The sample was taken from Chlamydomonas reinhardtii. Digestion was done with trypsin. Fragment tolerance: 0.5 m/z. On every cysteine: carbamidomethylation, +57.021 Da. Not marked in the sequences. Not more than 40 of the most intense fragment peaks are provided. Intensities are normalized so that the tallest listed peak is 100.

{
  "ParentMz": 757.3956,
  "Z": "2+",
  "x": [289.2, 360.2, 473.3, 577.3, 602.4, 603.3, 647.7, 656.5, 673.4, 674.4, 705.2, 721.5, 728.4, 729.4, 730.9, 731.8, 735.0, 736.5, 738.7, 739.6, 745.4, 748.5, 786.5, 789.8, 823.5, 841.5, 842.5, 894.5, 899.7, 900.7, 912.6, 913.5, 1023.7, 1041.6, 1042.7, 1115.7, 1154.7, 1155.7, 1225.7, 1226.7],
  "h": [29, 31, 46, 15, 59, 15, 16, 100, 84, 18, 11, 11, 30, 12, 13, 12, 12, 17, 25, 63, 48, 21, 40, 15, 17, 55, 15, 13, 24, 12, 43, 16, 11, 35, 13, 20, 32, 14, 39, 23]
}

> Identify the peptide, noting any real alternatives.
{"DSPVSELLAELANR": "confident, 99%"}

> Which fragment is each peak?
289.2,y(2)
360.2,y(3)
473.3,y(4)
602.4,y(5)
603.3,y(5) 13C
656.5,y(12)^2
673.4,y(6)
674.4,y(6) 13C
728.4,b(7)
729.4,b(7) 13C
748.5,precursor-H2O^2
786.5,y(7)
823.5,b(8)-H2O
841.5,b(8)
842.5,b(8) 13C
894.5,b(9)-H2O
899.7,y(8)
900.7,y(8) 13C
912.6,b(9)
913.5,b(9) 13C
1041.6,b(10)
1042.7,b(10) 13C
1115.7,y(10)
1154.7,b(11)
1155.7,b(11) 13C
1225.7,b(12)
1226.7,b(12) 13C